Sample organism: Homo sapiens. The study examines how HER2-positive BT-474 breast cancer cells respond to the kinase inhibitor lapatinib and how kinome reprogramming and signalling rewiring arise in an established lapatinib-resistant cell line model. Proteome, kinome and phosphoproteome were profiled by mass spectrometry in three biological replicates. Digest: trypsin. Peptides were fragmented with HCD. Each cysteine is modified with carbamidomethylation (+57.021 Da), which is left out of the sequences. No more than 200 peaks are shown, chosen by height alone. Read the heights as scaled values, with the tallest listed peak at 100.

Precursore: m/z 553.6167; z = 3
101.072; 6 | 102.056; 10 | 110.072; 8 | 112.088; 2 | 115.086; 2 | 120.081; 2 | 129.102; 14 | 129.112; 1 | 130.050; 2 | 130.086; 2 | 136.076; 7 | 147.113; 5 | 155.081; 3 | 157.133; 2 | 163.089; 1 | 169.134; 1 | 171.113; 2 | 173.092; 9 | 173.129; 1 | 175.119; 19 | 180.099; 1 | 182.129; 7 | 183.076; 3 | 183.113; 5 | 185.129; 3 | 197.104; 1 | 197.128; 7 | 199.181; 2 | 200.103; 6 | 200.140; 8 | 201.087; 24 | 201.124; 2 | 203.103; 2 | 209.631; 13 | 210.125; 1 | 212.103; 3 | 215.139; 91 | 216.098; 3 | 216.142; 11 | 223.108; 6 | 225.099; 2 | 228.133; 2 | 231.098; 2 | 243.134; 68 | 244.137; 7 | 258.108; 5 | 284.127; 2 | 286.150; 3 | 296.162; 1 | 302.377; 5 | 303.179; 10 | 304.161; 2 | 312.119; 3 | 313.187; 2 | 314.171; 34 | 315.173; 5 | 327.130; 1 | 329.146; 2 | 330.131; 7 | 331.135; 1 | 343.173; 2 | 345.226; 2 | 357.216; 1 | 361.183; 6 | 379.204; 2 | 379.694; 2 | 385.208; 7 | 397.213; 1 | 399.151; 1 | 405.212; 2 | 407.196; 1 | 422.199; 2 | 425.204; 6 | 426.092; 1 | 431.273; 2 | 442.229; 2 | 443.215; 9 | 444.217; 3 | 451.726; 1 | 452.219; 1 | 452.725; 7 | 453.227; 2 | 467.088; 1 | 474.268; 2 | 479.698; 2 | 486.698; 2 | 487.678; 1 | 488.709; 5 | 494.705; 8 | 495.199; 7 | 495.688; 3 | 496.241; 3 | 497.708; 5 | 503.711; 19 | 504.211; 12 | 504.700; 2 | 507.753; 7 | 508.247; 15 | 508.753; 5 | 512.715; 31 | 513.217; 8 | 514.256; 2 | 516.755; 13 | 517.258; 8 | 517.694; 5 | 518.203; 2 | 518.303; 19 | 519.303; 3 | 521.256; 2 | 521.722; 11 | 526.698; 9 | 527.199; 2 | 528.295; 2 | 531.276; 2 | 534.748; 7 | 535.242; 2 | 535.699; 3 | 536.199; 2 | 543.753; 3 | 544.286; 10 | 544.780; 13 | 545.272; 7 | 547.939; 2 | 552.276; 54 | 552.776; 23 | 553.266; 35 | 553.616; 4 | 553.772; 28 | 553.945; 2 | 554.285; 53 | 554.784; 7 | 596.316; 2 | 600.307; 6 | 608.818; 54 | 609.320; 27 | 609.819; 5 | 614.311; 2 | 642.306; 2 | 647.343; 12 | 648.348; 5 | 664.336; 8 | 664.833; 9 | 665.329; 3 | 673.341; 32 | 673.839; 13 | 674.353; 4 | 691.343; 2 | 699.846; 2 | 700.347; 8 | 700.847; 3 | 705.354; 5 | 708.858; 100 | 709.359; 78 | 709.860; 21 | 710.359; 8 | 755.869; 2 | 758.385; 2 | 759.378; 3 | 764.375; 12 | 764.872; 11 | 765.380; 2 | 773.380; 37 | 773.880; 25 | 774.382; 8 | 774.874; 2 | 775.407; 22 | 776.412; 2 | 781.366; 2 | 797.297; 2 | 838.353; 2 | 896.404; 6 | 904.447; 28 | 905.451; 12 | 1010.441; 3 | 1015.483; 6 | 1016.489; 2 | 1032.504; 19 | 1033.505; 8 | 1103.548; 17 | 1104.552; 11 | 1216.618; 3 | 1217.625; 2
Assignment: LEAELAQEQESKQR, very strong, 99%
Modifications: none | Chemical formula: C68H115N21O27 | Calculated mass: 1657.8271 Da | Matched intensity: 65% | Bond coverage: 13 of 13 | From protein: Serine/threonine-protein kinase MRCK gamma (CDC42BPG, Q6DT37) | Species: Homo sapiens | Precursor neutral mass: 1657.828 Da | Residues the ladder does not order: none
What each peak is:
y12^2+	708.858
a2	215.139
y12^2+ M+1	709.359
b2	243.134
y10^2+	608.818
y13^2+	773.380
b3	314.171
y11^2+	673.341
y7	904.447
y10^2+ M+1	609.320
y13^2+ M+1	773.880
int. EA	201.087
y6	775.407
y12^2+ M+2	709.860
y4	518.303
y1	175.119
y8	1032.504
y9	1103.548
y8-17^2+	508.247
y11^2+ M+1	673.839
y8^2+	516.755
y5	647.343
y7 M+1	905.451
y13-18^2+	764.375
y13-18^2+ M+1	764.872
y9 M+1	1104.552
a2 M+1	216.142
imm(E)	102.056
y2	303.179
y11-17^2+	664.833
b4	443.215
int. EA-28	173.092
y12-17^2+	700.347
y12^2+ M+3	710.359
y13^2+ M+2	774.382
y8 M+1	1033.505
y11-18^2+	664.336
y8^2+ M+1	517.258
int. EAE	330.131
b2 M+1	244.137
y8-18^2+	507.753
y7^2+	452.725
int. AELA	385.208
y8-17	1015.483
y10-17^2+	600.307
int. AQ	200.103
imm(Q)	101.072
b4-18	425.204
y5 M+1	648.348
y10^2+ M+2	609.819
y8-17^2+ M+1	508.753
int. QE	258.108
b3 M+1	315.173
precursor^3+	553.616
int. LA	185.129
y10	1216.618
y2-17	286.150
y12-17^2+ M+1	700.847
y4 M+1	519.303
y11-17^2+ M+1	665.329
int. EA-18	183.076
b4 M+1	444.217
int. EAE-18	312.119
y3	431.273
y6-17	758.385
y13-18^2+ M+2	765.380
y6 M+1	776.412
imm(R-17)	112.088
y12-18^2+	699.846
int. AQE	329.146
y6-17^2+	379.694
precursor-17^3+	547.939
y6-18^2+	379.204
y10 M+1	1217.625
int. LA-28	157.133
y7^2+ M+1	453.227
y8-17 M+1	1016.489
int. LAQ	313.187
int. ELAQ	442.229
b3-18	296.162
int. EAE M+1	331.135